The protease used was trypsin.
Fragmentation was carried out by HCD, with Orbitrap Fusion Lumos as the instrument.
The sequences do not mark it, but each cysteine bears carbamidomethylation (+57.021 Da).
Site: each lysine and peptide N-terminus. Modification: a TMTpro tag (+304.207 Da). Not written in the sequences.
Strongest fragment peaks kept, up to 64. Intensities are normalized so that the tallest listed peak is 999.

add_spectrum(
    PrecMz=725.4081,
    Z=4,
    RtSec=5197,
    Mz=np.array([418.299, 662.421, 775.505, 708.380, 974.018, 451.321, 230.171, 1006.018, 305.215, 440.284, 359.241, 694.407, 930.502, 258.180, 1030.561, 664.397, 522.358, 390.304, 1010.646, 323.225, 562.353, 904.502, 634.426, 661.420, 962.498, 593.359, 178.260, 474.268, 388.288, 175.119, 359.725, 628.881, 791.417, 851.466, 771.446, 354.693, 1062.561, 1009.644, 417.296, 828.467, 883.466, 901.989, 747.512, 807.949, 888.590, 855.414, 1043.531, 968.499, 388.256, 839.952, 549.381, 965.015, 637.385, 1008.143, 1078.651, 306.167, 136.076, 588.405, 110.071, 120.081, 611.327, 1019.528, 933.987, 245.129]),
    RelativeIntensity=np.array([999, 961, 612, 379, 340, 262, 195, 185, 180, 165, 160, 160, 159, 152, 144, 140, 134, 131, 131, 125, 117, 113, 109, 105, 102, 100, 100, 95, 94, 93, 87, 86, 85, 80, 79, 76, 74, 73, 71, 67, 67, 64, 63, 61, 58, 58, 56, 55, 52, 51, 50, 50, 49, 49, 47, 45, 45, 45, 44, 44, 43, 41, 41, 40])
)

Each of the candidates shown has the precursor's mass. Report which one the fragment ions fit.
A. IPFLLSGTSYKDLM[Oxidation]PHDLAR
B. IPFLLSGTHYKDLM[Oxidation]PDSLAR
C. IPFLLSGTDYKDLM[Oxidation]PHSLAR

A; IPFLLSGTSYKDLM[Oxidation]PHDLAR.

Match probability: 99%
Labelled peaks:
b1	418.299
b3	662.421
b4	775.505
y6	708.380
y15-CH4SO++	974.018
y15++	1006.018
whole tag	305.215
y3	359.241
y14-CH4SO++	930.502
y16-CH4SO++	1030.561
a1	390.304
y8-CH4SO	904.502
a3	634.426
internal KDL	661.420
y14++	962.498
y4	474.268
y1	175.119
y7-CH4SO	791.417
y12-CH4SO++	851.466
y6++	354.693
y16++	1062.561
y12++	883.466
y13-CH4SO++	901.989
a4	747.512
y11-CH4SO++	807.949
b5	888.590
y7	855.414
y8	968.499
y11++	839.952
y5++	306.167
immonium Y	136.076
immonium H	110.071
immonium F	120.081
y5	611.327
y9-CH4SO	1019.528
y13++	933.987
internal PF	245.129